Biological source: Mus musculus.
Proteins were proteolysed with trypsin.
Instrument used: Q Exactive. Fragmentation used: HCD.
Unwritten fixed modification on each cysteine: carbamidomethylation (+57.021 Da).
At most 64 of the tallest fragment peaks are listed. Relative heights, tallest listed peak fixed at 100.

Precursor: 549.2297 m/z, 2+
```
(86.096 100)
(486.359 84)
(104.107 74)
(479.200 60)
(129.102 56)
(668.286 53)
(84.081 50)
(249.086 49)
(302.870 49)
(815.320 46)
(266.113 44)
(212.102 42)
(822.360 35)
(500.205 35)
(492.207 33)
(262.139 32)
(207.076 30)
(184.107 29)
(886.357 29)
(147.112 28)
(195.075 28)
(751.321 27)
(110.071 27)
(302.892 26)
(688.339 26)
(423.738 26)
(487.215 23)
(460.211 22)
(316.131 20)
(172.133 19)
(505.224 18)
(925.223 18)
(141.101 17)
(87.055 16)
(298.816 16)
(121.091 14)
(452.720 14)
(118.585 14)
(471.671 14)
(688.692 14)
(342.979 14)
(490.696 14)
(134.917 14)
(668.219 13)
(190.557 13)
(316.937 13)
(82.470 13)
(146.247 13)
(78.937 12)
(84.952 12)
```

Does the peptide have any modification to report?
Yes. Modification list: oxidation on M4.

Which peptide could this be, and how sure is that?
NPAM(ox)YENDK (near certain)

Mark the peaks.
Imm-K-NH3 at 84.081 | a_1 at 87.055 | y_1-H2O at 129.102 | y_1 at 147.112 | a_2 at 184.107 | b_2-NH3 at 195.075 | b_2 at 212.102 | y_2 at 262.139 | b_3-NH3 at 266.113 | internal PAM(ox) at 316.131 | y_8-CH4SO^2 at 460.211 | y_4-H2O at 487.215 | y_8^2 at 492.207 | y_4 at 505.224 | y_5 at 668.286 | y_6-CH4SO at 751.321 | y_6 at 815.320 | y_7-CH4SO at 822.360 | y_7 at 886.357

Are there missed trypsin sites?
There are none.

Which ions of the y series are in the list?
y1, y2, y4, y5, y6, y7 and y8.